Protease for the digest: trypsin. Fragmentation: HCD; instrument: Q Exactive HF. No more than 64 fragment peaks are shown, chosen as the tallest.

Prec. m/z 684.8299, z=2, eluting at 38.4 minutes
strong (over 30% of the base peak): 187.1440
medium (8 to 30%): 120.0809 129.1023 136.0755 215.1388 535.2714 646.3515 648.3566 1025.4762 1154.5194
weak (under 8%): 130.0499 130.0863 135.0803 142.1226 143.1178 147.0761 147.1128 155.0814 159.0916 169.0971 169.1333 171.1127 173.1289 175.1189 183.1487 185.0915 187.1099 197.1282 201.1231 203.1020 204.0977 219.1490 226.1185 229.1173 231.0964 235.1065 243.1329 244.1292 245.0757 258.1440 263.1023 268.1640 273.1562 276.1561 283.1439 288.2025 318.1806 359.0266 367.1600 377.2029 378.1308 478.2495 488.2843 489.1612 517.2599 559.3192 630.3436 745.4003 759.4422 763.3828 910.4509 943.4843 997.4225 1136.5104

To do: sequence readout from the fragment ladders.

The precursor has m/z 684.8299 and charge 2+, which gives a neutral mass of 1367.645 Da.

In the y series, reading runs from the C-terminus and begins at water plus a proton (19.018):
y1 147.1128: +128.0950 = K
y2 276.1561: +129.0433 = E
y3 377.2029: +101.0468 = T
y4 478.2495: +101.0466 = T
y5 535.2714: +57.0219 = G
y6 648.3566: +113.0852 = L/I
y7 763.3828: +115.0262 = D
y8 910.4509: +147.0681 = F
y9 1025.4762: +115.0253 = D
y10 1154.5194: +129.0432 = E
Whole peptide (MH+) minus the last y ion: 214.13 = a gap that could be L/I + T

Partial sequence: <214.13>EDFDLGTTEK. Leu and Ile weigh the same, so both are written L.

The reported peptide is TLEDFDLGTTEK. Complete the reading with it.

214.13 = TL (calculated 214.132)
Whole peptide: calculated 1367.646 Da, measured 1367.645.

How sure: confident
Interpreted peaks:
mz,ion
120.0809,Imm-F
129.1023,y1-H2O
130.0863,y1-NH3
143.1178,internal LG-CO
147.1128,y1
171.1127,internal LG
185.0915,internal TT-H2O
187.1440,a2
197.1282,b2-H2O
201.1231,internal DL-CO
203.1020,internal TT
215.1388,b2
229.1173,internal DL
231.0964,internal TE
235.1065,internal DF-CO
243.1329,internal LE
245.0757,internal ED
258.1440,y2-H2O
263.1023,internal DF
276.1561,y2
377.2029,y3
378.1308,internal DFD
478.2495,y4
517.2599,y5-H2O
535.2714,y5
630.3436,y6-H2O
648.3566,y6
763.3828,y7
910.4509,y8
1025.4762,y9
1136.5104,y10-H2O
1154.5194,y10